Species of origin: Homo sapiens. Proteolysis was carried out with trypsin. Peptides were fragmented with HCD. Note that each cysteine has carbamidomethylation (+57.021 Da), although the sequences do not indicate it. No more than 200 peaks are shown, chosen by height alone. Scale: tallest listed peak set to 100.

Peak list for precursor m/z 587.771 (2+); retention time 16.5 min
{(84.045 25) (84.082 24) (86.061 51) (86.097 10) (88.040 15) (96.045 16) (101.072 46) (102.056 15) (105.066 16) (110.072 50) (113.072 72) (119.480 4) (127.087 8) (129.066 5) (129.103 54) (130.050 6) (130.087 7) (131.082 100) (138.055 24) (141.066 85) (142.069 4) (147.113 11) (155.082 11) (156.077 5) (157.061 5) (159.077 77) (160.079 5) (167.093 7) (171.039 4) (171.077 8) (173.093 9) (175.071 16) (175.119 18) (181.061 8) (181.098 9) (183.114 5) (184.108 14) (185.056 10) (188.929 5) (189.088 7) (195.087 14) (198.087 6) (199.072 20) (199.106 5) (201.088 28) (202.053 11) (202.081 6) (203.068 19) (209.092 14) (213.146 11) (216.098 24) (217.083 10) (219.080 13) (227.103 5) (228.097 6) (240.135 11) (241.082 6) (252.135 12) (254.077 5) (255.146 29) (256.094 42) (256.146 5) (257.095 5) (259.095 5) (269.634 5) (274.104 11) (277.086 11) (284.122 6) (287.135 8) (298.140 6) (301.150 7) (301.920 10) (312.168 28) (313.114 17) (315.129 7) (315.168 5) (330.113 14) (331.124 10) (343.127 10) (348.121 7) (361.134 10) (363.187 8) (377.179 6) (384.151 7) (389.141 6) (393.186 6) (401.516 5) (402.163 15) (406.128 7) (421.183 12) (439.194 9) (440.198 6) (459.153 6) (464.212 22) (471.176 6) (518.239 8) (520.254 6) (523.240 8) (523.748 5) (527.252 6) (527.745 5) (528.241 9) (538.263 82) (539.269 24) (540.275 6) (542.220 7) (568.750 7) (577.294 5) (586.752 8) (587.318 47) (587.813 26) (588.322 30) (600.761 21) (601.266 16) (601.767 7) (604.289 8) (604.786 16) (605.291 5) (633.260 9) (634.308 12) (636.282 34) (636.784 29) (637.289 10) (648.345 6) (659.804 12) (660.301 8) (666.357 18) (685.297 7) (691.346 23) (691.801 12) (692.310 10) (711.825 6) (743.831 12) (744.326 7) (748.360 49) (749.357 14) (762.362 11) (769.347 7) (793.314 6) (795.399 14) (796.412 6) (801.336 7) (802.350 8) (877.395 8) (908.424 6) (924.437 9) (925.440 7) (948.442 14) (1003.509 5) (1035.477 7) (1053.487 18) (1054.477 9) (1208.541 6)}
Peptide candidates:
1. EPAEGGGLSSDR [90%]
PTMs: none | Theoretical neutral mass: 1173.5262 Da | Matched intensity: 12% | Backbone bonds with an ion: 9 of 11 | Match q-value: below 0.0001 | Protein match: Rab11 family-interacting protein 1 (RAB11FIP1, Q6WKZ4) | Taxon: Homo sapiens | Measured neutral mass: 1173.527 Da | Order taken from the database: E1-P2, S10-D11
Fragment ions: 84.045: Imm-E-H2O; 86.097: Imm-L/I; 88.040: Imm-D; 102.056: a(1); 175.119: y(1); 199.106: a(2); 209.092: b(2)-H2O; 227.103: b(2); 298.140: b(3); 377.179: y(3); 464.212: y(4); 577.294: y(5); 634.308: y(6); 691.346: y(7); 748.360: y(8); 749.357: y(8) M+1; 877.395: y(9); 948.442: y(10)
Apparently also in the isolation window: GTDSQAM(ox)EEEKPEGHV (3+), giving 159.077: b(2); 255.146: y(2); 274.104: b(3); 312.168: y(3); 361.134: b(4); 538.263: y(5); 666.357: y(6); 795.399: y(7); 1053.487: y(9)